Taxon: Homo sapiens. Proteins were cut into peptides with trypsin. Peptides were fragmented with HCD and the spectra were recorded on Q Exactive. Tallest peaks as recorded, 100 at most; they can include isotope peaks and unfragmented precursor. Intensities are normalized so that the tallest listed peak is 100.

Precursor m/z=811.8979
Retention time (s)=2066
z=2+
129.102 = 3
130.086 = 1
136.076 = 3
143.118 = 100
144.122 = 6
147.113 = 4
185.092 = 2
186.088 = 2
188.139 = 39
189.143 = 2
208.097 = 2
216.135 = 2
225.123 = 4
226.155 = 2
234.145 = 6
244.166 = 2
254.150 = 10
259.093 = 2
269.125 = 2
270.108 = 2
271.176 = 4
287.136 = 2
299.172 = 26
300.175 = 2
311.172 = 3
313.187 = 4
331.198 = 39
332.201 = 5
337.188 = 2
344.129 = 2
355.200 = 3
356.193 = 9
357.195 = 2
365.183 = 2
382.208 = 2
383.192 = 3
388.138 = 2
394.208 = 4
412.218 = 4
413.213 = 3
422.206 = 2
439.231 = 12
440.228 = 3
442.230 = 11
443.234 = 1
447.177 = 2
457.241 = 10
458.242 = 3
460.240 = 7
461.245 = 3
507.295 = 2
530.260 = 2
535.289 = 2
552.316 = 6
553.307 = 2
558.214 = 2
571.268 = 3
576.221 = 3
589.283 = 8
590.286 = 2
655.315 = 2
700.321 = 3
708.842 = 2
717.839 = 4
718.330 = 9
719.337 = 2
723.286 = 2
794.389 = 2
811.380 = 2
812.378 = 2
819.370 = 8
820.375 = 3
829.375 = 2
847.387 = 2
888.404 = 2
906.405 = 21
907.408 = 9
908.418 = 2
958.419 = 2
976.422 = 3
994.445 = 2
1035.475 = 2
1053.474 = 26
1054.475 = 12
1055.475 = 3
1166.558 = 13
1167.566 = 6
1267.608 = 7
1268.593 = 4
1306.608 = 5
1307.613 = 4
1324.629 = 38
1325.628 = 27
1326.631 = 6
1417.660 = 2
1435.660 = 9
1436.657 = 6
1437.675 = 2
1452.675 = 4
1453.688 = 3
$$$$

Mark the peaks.
143.118 [a1]; 331.198 [y3]; 1324.629 [y12]; 1325.628 [y12 M+1]; 299.172 [b2]; 1053.474 [y9]; 906.405 [y8]; 1166.558 [y10]; 439.231 [b4-H2O]; 1054.475 [y9 M+1]; 442.230 [y4-H2O]; 457.241 [b4]; 1435.660 [y13-NH3]; 907.408 [y8 M+1]; 718.330 [y6]; 356.193 [b3]; 819.370 [y7]; 589.283 [y5]; 460.240 [y4]; 1267.608 [y11]; 234.145 [y2]; 1436.657 [y13-NH3 M+1]; 1167.566 [y10 M+1]; 1326.631 [y12 M+2]; 144.122 [a1 M+1]; 552.316 [b5-H2O]; 332.201 [y3 M+1]; 1306.608 [y12-H2O]; 1307.613 [y12-H2O M+1]; 271.176 [a2]; 1452.675 [y13]; 147.113 [y1]; 717.839 [y13-H2O 2+]; 313.187 [y3-H2O]; 129.102 [y1-H2O]; 1453.688 [y13 M+1]; 700.321 [y6-H2O]; 820.375 [y7 M+1]; 458.242 [b4 M+1]; 571.268 [y5-H2O]; 1055.475 [y9 M+2]; 461.245 [y4 M+1]; 300.175 [b2 M+1]; 259.093 [internal EE]; 287.136 [internal QGT]; 719.337 [y6 M+1]; 357.195 [b3 M+1]; 216.135 [y2-H2O]; 388.138 [internal EEE]; 908.418 [y8 M+2]; 185.092 [internal PS]; 269.125 [internal QGT-H2O]; 186.088 [internal QG]; 590.286 [y5 M+1]; 130.086 [y1-NH3]; 443.234 [y4-H2O M+1]

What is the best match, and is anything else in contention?
1) [+57.0215]-LQGTLFSTEEEPSK (prob. 0.85)

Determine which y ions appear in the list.
y1, y2, y3, y4, y5, y6, y7, y8, y9, y10, y11, y12 and y13.

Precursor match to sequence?
Error -1.4 ppm vs. calculated m/z 811.8990.

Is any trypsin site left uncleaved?
The peptide contains none.

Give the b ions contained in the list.
b2, b3 and b4.